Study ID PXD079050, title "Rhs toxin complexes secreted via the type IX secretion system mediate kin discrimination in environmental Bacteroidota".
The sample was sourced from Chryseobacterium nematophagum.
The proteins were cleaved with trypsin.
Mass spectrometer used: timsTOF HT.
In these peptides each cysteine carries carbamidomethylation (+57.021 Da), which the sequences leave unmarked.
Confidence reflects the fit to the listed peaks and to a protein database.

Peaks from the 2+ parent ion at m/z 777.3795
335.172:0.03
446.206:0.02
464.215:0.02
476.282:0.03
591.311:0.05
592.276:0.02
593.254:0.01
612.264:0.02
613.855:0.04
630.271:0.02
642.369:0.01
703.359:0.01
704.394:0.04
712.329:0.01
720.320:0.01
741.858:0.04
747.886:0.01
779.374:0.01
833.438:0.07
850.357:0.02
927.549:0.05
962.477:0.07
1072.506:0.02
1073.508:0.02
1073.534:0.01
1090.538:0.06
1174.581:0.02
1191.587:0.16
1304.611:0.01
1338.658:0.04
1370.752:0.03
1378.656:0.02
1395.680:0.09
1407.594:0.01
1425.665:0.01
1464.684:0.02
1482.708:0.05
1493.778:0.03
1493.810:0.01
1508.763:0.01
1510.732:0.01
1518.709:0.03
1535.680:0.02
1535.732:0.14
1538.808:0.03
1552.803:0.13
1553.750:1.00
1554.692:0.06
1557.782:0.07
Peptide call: ASGFTQEELDSNKK - 0.99
Modifications: none
Chemical formula: C65H104N18O26
Precursor mass error: +4.8 ppm
Bond coverage: 10 of 13
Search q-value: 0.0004
Measured neutral mass: 1552.744 Da
Specificity: one end was not made by the enzyme
Ion assignments:
y4: 476.282
y5 +D: 591.311
y6 +L: 704.394
y7 +E: 833.438
y8 +E: 962.477
y9 +Q: 1090.538
y10 +T: 1191.587
y11 +F: 1338.658
y12 +G: 1395.680
y13 +S: 1482.708
y13(2+): 741.858
b5: 464.215
b6 +Q: 592.276
b8 +EE: 850.357
y9-NH3: 1073.508
y12-NH3: 1378.656
y13-H2O: 1464.684
b5-H2O: 446.206
parent: 1553.750